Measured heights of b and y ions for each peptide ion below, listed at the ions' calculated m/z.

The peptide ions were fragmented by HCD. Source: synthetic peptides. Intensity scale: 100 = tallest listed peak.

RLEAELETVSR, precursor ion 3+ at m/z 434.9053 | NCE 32
175.119	13	y1
231.637	2	y4++
262.151	24	y2
270.192	4	b2
361.219	20	y3
399.235	18	b3
421.224	1	b7++
462.267	58	y4
470.272	32	b4
591.310	36	y5
599.315	100	b5
704.394	7	y6
712.399	24	b6
841.441	8	b7
942.489	1	b8

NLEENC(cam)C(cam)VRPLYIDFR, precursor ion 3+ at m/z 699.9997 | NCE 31
175.119	4	y1
228.134	21	b2
322.187	86	y2
357.177	8	b3
540.303	7	y8++
589.838	2	y9++
669.853	6	y10++
749.868	9	y11++
806.890	26	y12++
871.411	59	y13++
923.499	12	y7
935.932	100	y14++
992.474	4	y15++

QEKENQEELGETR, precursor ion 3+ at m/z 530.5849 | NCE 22
175.119	1	y1
231.619	1	y4++
258.108	4	b2
276.167	16	y2
288.161	12	y5++
315.148	2	b5++
352.682	3	y6++
379.177	6	b6++
386.203	1	b3
405.209	8	y3
417.204	2	y7++
443.699	20	b7++
462.231	100	y4
481.233	2	y8++
508.220	42	b8++
515.246	1	b4
538.254	2	y9++
564.762	19	b9++
575.315	58	y5
593.273	3	b10++
629.289	5	b5
657.794	3	b11++
666.823	9	y11++
704.357	37	y6
708.318	1	b12++
731.344	4	y12++
757.348	2	b6
833.400	12	y7
886.390	2	b7
1015.433	3	b8

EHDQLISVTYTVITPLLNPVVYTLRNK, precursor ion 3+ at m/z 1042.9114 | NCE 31
147.113	14	y1
261.156	13	y2
267.109	31	b2
382.136	21	b3
510.194	17	b4
545.324	18	y9++
623.278	37	b5
644.314	23	b11++
736.362	41	b6
750.391	10	b13++
763.956	42	y13++
794.452	17	y6
800.914	13	b14++
814.480	20	y14++
893.520	20	y7
922.463	34	b8
1023.511	24	b9
1089.641	81	y9
1186.574	14	b10
1203.684	50	y10
1287.622	22	b11
1316.769	20	y11
1526.905	100	y13
1627.953	28	y14

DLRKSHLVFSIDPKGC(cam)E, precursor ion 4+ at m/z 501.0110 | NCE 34
148.060	40	y1
229.118	10	b2
295.634	25	y5++
308.091	4	y2
353.147	3	y6++
365.113	3	y3
369.206	4	b6++
385.219	4	b3
395.224	9	b10+++
425.748	17	b7++
475.283	34	b8++
493.208	13	y4
548.817	30	b9++
565.318	2	b15+++
590.260	91	y5
592.333	100	b10++
648.875	18	b11++
705.287	15	y6
706.388	22	b12++
737.405	3	b6
850.489	3	b7
949.558	4	b8

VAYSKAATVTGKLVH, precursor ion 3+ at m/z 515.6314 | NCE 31
156.077	96	y1
171.113	63	b2
248.666	2	y4++
255.145	20	y2
277.176	8	y5++
327.700	39	y6++
334.176	7	b3
346.192	1	b7++
368.229	14	y3
377.235	9	y7++
396.716	3	b8++
421.208	4	b4
427.758	5	y8++
446.250	1	b9++
463.277	5	y9++
496.324	6	y4
496.774	2	b10++
498.795	14	y10++
549.303	3	b5
553.346	38	y5
562.843	30	y11++
589.332	1	b12++
606.359	53	y12++
620.340	4	b6
645.874	7	b13++
654.393	61	y6
687.891	100	y13++
691.377	6	b7
695.409	4	b14++
723.409	69	y14++
753.462	13	y7
792.425	20	b8
854.509	12	y8
891.493	5	b9
925.547	12	y9
992.541	1	b10
996.584	12	y10
1049.563	1	b11
1124.679	1	y11
1211.711	1	y12
1290.742	4	b13

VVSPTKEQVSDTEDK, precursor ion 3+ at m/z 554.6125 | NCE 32
147.113	7	y1
199.144	35	b2
262.140	16	y2
286.176	6	b3
347.648	1	y6++
391.182	2	y3
492.230	14	y4
589.780	10	y10++
607.257	5	y5
640.304	13	y11++
688.831	37	y12++
694.289	22	y6
732.347	100	y13++
781.881	7	y14++
793.357	10	y7
869.473	1	b8
921.416	8	y8
1050.459	18	y9
1178.554	6	y10
1279.601	5	y11
1376.654	1	y12

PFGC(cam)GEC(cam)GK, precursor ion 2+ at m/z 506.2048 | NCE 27
147.113	2	y1
204.134	4	y2
245.128	23	b2
302.150	6	b3
355.633	1	y6++
364.165	10	y3
457.678	8	y8++
462.181	3	b4
493.208	2	y4
519.202	1	b5
550.229	11	y5
648.245	3	b6
710.260	9	y6
767.281	100	y7
808.275	2	b7
865.297	1	b8
914.349	61	y8

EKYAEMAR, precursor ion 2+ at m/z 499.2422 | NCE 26
175.119	13	y1
246.156	5	y2
258.145	6	b2
370.673	1	y6++
377.197	16	y3
421.208	12	b3
434.721	16	y7++
492.245	1	b4
506.239	23	y4
577.276	48	y5
740.340	100	y6